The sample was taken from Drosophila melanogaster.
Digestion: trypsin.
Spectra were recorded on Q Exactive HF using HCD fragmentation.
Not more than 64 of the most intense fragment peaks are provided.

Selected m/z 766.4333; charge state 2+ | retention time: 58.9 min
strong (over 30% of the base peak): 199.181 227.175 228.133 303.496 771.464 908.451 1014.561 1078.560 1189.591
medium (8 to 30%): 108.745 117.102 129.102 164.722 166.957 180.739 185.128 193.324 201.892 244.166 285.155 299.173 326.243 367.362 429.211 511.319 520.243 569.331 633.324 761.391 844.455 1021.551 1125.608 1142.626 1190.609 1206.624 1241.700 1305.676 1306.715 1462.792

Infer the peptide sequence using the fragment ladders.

A neutral mass of 1530.852 Da follows from the precursor at m/z 766.4333 with charge 2+.

y series, C-terminal residue first, counted from water plus a proton (19.018):
y2 244.166: +225.148 = a gap that fits K + P (order open)
y4 520.243: +276.077 = a gap that fits E + M(+15.99) (order open)
y5 633.324: +113.081 = L/I
y6 761.391: +128.067 = Q
y7 908.451: +147.060 = F
y8 1021.551: +113.100 = L/I
y9 1078.560: +57.009 = G
y10 1206.624: +128.064 = Q
y11 1305.676: +99.052 = V
Interval from the last y ion to the full peptide (MH+): 226.18 = a gap consistent with L/I + L/I

For the b series, read from the N-terminus and start from a proton (1.007):
b2 227.175: +226.168 = a gap consistent with L/I + L/I
b3 326.243: +99.068 = V
b5 511.319: +185.076 = a gap that fits A + N, or G + Q (order open)
b7 771.464: +260.145 = a gap that fits F + L/I (order open)

So far the sequence reads [gap 226.168]VQGLFQL[gap 276.077][gap 225.148], with masses in place of the unread parts. Any L could be I.

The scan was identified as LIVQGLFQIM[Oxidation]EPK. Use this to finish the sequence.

226.168: LI, 226.168 by calculation
276.077: M[Oxidation]E, 276.078 by calculation
225.148: PK, 225.148 by calculation
Its calculated mass is 1530.848 Da, and the precursor gives 1530.852.

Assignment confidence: 0.99
Fragment ions:
y1-H2O+ 129.102
a2+ 199.181
b2+ 227.175
VQ internal 228.133
y2+ 244.166
VQG internal 285.155
QGL internal 299.173
b3+ 326.243
b5+ 511.319
y4+ 520.243
y5-CH4SO+ 569.331
y5+ 633.324
y6+ 761.391
b7+ 771.464
y7-CH4SO+ 844.455
y7+ 908.451
y9-CH4SO+ 1014.561
y8+ 1021.551
y9+ 1078.560
b10-NH3+ 1142.626
y10-NH3+ 1189.591
y10+ 1206.624
y11+ 1305.676